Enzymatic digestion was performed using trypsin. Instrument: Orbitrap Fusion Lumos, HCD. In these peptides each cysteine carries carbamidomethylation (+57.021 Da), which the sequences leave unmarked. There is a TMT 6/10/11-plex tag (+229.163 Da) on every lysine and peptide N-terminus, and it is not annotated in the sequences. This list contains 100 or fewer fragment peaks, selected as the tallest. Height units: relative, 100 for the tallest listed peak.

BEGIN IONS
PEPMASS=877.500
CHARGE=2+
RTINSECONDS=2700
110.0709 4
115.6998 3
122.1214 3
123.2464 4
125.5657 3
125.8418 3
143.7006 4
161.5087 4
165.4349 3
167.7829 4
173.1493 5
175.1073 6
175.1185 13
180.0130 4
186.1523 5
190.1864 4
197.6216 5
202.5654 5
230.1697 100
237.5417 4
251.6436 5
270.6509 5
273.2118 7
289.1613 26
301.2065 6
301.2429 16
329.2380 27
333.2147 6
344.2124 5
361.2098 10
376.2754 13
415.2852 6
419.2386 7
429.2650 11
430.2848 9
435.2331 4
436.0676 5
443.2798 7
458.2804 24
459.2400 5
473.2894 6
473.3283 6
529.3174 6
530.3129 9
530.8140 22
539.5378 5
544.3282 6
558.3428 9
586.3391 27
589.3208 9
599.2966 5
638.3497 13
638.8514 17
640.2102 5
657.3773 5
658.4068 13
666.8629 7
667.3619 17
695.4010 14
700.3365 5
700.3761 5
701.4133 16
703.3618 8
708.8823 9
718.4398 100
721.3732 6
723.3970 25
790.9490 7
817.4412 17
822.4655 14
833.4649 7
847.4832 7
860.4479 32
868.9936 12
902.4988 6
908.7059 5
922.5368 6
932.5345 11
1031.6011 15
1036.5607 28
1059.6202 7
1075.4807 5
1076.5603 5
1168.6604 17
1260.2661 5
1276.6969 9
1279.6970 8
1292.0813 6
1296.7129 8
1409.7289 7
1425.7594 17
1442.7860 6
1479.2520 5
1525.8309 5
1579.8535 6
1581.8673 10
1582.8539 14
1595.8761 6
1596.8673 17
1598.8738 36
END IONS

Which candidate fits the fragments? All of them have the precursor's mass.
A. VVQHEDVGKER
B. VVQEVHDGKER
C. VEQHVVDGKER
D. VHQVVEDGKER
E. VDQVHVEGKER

The answer is C.

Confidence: near certain, 99%
Peaks accounted for:
m/z 230.1697: whole tag
m/z 718.4398: y4+
m/z 1036.5607: b7+
m/z 329.2380: b1+
m/z 586.3391: b3+
m/z 723.3970: b4+
m/z 458.2804: b2+
m/z 1425.7594: y10+
m/z 1168.6604: y8+
m/z 701.4133: y4-NH3+
m/z 301.2429: a1+
m/z 1031.6011: y7+
m/z 695.4010: a4+
m/z 822.4655: b5+
m/z 175.1185: y1+
m/z 868.9936: precursor-NH3++
m/z 932.5345: y6+
m/z 558.3428: a3+
m/z 530.3129: internal DGK
m/z 430.2848: a2+
m/z 1296.7129: y9+
m/z 1279.6970: y9-NH3+
m/z 833.4649: y5+
m/z 544.3282: internal GKE
m/z 1076.5603: b8-NH3+
m/z 110.0709: H immonium